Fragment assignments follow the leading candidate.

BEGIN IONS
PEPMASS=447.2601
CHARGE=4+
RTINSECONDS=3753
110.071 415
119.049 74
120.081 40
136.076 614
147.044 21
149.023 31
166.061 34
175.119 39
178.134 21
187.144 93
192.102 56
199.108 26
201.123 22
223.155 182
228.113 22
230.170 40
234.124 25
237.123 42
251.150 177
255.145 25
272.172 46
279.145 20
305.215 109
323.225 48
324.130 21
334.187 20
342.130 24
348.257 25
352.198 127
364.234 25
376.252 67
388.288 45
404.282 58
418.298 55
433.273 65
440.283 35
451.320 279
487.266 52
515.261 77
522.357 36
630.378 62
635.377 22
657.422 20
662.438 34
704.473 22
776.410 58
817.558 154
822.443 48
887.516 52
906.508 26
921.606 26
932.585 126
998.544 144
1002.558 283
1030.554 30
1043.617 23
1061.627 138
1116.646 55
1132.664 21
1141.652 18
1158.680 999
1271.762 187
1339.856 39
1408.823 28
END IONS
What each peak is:
175.119	y1
272.172	y2
704.473	y3
817.558	y4
932.585	y5
1061.627	y6
1158.680	y7
1271.762	y8
1408.823	y9
515.261	b4
255.145	y2-NH3
1043.617	y6-H2O
1141.652	y7-NH3
237.123	a2
487.266	a4
223.155	int IH-CO
251.150	int IH
334.187	int TIH-H2O
342.130	int PED
352.198	int TIH
364.234	int IHI
887.516	int PEDLK[+304.2071]
110.071	imm(H)
136.076	imm(Y)
305.215	whole tag
Suggested sequence: YTIHIPEDLK[+304.2071]PR
Assignment confidence: 99%
Calculated mass: 1785.0110 Da
Error: +0.2 ppm
Share of listed intensity explained: 64%
Precursor neutral mass: 1785.011 Da
Order not shown by the fragments: Y1-I3

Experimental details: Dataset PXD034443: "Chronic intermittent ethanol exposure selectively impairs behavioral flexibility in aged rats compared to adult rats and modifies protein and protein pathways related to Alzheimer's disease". Organism(s): Rattus norvegicus. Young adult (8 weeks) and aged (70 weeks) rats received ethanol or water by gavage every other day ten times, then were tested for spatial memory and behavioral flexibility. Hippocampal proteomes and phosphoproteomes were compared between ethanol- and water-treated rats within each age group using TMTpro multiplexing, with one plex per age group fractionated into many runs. Conditions of this sample: material: hippocampus; time: young adult (8 weeks old at start); tmt mix: ethanol gavage and water gavage rats; fraction: 2. Proteolytic enzyme: trypsin. Measurements were performed with Q Exactive HF as the instrument.